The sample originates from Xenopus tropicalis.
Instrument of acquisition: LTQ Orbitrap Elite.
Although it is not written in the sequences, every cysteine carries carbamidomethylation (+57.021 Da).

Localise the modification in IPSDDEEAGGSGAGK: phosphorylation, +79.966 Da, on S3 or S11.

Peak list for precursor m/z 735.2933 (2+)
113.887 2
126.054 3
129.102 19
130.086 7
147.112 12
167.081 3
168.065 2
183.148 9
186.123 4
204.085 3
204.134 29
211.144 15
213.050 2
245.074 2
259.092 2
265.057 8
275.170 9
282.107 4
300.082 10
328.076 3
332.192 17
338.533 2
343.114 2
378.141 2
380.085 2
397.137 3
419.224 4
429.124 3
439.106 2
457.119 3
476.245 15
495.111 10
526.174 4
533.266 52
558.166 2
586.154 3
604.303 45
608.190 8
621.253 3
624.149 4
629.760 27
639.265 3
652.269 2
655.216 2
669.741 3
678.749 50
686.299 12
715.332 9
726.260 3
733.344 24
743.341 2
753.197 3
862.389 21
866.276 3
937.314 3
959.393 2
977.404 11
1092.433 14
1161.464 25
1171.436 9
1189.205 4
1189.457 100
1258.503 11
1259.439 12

The modification must be on S3, not on S11, to fit y7 at 533.266, y8 at 604.303 and y9 at 733.344. Answer: S3 (IPS[+79.9663]DDEEAGGSGAGK).

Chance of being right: 0.99
Fragment annotation:
m/z 129.102: y1-H2O
m/z 130.086: y1-NH3
m/z 147.112: y1
m/z 183.148: a2
m/z 186.123: y2-H2O
m/z 204.134: y2
m/z 211.144: b2
m/z 245.074: int DE
m/z 259.092: int EE
m/z 265.057: int PS[+79.9663]
m/z 275.170: y3
m/z 332.192: y4
m/z 378.141: b3
m/z 380.085: int PS[+79.9663]D
m/z 419.224: y5
m/z 476.245: y6
m/z 495.111: int PS[+79.9663]DD
m/z 533.266: y7
m/z 604.303: y8
m/z 608.190: b5
m/z 624.149: int PS[+79.9663]DDE
m/z 629.760: y14-H3PO4(2+)
m/z 639.265: b6-H3PO4
m/z 669.741: y14-H2O(2+)
m/z 678.749: y14(2+)
m/z 686.299: precursor-H3PO4(2+)
m/z 715.332: y9-H2O
m/z 733.344: y9
m/z 753.197: int PS[+79.9663]DDEE
m/z 862.389: y10
m/z 866.276: b7
m/z 937.314: b8
m/z 1092.433: y12
m/z 1161.464: y13-H3PO4
m/z 1258.503: y14-H3PO4
m/z 1259.439: y13